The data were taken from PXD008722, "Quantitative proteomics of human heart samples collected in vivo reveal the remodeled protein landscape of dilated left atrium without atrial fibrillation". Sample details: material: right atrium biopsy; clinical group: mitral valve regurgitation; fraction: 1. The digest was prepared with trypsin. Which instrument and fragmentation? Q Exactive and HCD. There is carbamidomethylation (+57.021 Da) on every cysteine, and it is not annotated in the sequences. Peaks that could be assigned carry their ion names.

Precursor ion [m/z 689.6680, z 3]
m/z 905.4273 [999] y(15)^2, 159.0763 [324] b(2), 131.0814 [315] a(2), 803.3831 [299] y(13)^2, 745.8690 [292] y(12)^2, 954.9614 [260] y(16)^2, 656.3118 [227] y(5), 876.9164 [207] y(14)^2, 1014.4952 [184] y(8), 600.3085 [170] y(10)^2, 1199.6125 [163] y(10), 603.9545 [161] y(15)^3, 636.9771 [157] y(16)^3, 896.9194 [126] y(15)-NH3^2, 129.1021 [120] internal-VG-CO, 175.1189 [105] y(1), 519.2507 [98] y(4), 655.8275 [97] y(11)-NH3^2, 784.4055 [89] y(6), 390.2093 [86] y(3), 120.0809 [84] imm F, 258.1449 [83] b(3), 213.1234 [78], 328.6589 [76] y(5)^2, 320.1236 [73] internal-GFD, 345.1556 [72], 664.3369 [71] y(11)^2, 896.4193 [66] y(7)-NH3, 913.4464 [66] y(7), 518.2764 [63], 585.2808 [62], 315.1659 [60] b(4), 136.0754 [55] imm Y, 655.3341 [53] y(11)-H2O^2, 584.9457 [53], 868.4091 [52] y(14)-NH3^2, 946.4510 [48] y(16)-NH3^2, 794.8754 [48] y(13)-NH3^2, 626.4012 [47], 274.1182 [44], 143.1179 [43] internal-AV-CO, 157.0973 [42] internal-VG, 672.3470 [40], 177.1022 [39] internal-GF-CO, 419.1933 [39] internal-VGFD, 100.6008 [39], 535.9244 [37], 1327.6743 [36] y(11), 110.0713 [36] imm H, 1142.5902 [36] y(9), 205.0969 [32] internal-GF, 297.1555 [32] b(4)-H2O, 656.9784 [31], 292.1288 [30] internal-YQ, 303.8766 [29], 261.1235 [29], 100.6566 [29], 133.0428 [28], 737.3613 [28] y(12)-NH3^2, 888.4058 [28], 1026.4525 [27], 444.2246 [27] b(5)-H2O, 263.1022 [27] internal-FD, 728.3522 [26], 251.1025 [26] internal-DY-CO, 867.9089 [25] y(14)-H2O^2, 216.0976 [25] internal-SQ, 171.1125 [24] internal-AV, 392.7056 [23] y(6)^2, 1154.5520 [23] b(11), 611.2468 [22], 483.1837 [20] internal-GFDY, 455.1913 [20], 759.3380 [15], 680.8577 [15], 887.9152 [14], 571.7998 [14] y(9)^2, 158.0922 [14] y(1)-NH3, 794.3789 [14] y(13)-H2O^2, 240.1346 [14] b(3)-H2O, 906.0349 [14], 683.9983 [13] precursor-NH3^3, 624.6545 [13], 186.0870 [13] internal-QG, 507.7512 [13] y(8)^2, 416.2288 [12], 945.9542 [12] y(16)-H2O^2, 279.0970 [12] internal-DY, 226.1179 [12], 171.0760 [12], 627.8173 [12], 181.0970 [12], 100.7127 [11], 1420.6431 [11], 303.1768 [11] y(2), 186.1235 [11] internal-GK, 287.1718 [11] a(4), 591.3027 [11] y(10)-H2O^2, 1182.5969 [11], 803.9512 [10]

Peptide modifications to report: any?
No, there is none to report.

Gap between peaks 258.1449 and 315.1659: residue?
Delta = 57.0210; match: glycine (G) (residue mass 57.0215).

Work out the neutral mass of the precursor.
(m/z − 1.00728) × 3 = 2065.982 Da.

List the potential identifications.
1. SAVGFDYQGKTEKHESQR - very strong, 99%